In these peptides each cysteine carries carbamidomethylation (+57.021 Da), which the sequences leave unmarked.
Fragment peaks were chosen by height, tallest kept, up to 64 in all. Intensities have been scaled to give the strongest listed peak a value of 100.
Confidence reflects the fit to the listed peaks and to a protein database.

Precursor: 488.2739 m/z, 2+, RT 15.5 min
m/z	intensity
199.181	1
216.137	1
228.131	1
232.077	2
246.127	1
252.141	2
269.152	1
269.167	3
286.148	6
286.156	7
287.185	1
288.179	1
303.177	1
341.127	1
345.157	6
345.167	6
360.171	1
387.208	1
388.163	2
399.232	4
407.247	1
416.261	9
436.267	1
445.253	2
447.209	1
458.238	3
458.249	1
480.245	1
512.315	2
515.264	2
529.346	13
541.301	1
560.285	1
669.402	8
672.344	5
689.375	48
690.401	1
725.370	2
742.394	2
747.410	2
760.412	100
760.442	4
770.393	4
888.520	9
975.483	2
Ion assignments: y_2 +QR at 303.18, y_3 +I at 416.26, y_4 +L at 529.35, y_5 +C at 689.38, y_6 +A at 760.41, b_2 +SK at 216.14, b_5 +ACL at 560.29, y_2-NH3 at 286.15, y_3-NH3 at 399.23, y_4-NH3 at 512.32, y_5-NH3 at 672.34, int ACL at 345.16, int KAC at 360.17, int CLI at 387.21, int CLIQ at 515.26
Proposed peptide: SKACLIQR - secure
Elemental formula: C40H74N14O12S
Monoisotopic mass: 974.5331 Da
Mass error: +0.1 ppm
Share of listed intensity explained: 73%
Cleavages seen: 5 of 7
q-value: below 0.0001

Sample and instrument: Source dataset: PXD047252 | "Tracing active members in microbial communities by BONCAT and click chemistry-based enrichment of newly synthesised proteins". Species in the dataset: Saccharomyces cerevisiae and Escherichia coli str. K-12 substr. W3110. The study develops a workflow to enrich newly synthesised proteins labelled by BONCAT (azidohomoalanine) using click chemistry and streptavidin affinity capture for metaproteomics. It was tested on a mixture of AHA-labelled E. coli shifted from glucose to lactose and unlabelled yeast. It was then applied to a laboratory biogas reactor community shifted from glucose to ethanol. Conditions of this sample: extract: newly synthesised protein eluate (amino acid-blocked streptavidin beads). Protein cleavage by trypsin. The experiment used Bruker Daltonics timsTOF series as its mass spectrometer.